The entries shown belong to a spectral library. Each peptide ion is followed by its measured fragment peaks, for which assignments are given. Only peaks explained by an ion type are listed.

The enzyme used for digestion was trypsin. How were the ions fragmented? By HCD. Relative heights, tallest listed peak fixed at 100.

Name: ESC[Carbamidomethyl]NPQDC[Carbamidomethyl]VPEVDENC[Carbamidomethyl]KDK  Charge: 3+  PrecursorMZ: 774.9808
[199.0711, 10] = b2-H2O
[199.1076, 12] = internal PE-CO
[226.1183, 21] = internal PQ
[227.1024, 21] = internal PE
[262.1392, 7] = y2
[275.0807, 22] = internal C[Carbamidomethyl]N
[276.0642, 7] = internal DC[Carbamidomethyl]
[341.1454, 28] = internal PQD
[359.1010, 20] = b3-H2O
[377.1121, 7] = b3
[441.1971, 7] = internal PEVD
[473.1440, 14] = b4-H2O
[491.1552, 9] = b4
[501.1749, 12] = internal PQDC[Carbamidomethyl]
[550.2637, 8] = y4
[600.2432, 9] = internal PQDC[Carbamidomethyl]V
[617.2734, 57] = y10^2+
[664.3077, 9] = y5
[702.9542, 12] = y17^3+
[768.9747, 25] = prec-H2O^3+
[793.3484, 10] = y6
[804.3357, 11] = y13^2+
[908.3777, 20] = y7
[916.8912, 100] = y15^2+
[973.9141, 17] = y16^2+
[1007.4458, 14] = y8
[1233.5404, 69] = y10
Conf.: 0.99